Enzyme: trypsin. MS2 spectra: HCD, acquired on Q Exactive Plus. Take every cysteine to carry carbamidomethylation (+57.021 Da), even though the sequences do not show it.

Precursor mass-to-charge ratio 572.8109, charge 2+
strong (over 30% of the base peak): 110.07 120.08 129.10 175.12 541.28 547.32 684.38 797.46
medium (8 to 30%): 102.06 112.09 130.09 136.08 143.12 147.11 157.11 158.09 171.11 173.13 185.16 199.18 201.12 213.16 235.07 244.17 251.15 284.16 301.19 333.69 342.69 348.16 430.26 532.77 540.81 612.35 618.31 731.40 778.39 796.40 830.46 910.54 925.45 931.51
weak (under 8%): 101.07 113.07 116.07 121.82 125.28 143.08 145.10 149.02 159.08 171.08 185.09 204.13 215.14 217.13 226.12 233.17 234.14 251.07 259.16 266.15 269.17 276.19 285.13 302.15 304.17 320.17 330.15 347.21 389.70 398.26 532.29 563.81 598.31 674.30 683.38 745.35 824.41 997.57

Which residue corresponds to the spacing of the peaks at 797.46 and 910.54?
Difference 113.08, in line with leucine or isoleucine (L/I) (residue mass 113.08).

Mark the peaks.
175.12 → y1
347.21 → y3
547.32 → y5
684.38 → y6
342.69 → y6 2+
797.46 → y7
910.54 → y8
997.57 → y9
235.07 → b2
348.16 → b3
157.11 → y1-H2O
158.09 → y1-NH3
333.69 → y6-H2O 2+
171.08 → b2-CH4SO
284.16 → b3-CH4SO
330.15 → b3-H2O
320.17 → a3
540.81 → prec-CH4SO 2+
563.81 → prec-H2O 2+
110.07 → imm H
112.09 → imm R-NH3

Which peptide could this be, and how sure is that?
* M(ox)SLIHSIATR: confident

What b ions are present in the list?
b2 and b3.